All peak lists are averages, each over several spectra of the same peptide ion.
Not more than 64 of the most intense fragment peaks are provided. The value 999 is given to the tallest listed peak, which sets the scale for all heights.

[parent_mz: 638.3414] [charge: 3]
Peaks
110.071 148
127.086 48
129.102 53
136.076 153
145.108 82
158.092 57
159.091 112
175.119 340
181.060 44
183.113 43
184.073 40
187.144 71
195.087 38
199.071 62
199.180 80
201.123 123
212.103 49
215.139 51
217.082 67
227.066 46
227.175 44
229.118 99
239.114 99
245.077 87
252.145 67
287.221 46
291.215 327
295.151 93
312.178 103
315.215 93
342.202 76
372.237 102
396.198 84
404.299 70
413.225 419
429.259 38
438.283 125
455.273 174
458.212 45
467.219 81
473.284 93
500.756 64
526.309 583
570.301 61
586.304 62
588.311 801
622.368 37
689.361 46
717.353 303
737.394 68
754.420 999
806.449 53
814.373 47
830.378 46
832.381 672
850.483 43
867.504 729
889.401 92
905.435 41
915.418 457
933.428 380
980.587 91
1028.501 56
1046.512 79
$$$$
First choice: [+144.1021]-GLGTDEDTIIDIITHR, probability 99%
Chemical formula: C79[13C]3H137N22[15N]O29
Theoretical neutral mass: 1912.0024 Da
Matched intensity: 83%
Backbone bonds with an ion: 13 of 15
Ion assignments: 110.07 = imm(H); 145.11 = tag ion; 158.09 = y1-NH3; 175.12 = y1; 187.14 = int. TI-CO; 199.07 = int. TD-H2O; 199.18 = int. II-CO; 201.12 = int. ID-CO; 215.14 = int. TI; 217.08 = int. TD; 227.07 = int. DE-H2O; 227.18 = int. II; 229.12 = int. ID; 239.11 = int. TH; 245.08 = int. DE; 287.22 = a2; 295.15 = y2-NH3; 312.18 = y2; 315.22 = b2; 342.20 = int. IID; 372.24 = b3; 396.20 = y3-NH3; 413.23 = y3; 455.27 = b4-H2O; 473.28 = b4; 526.31 = y4; 570.30 = b5-H2O; 588.31 = b5; 622.37 = y5-NH3; 689.36 = a6; 717.35 = b6; 737.39 = y6-NH3; 754.42 = y6; 814.37 = b7-H2O; 832.38 = b7; 850.48 = y7-NH3; 867.50 = y7; 905.44 = a8; 915.42 = b8-H2O; 933.43 = b8; 980.59 = y8; 1028.50 = b9-H2O; 1046.51 = b9

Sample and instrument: organism=Plasmodium falciparum. The data were collected using HCD fragmentation.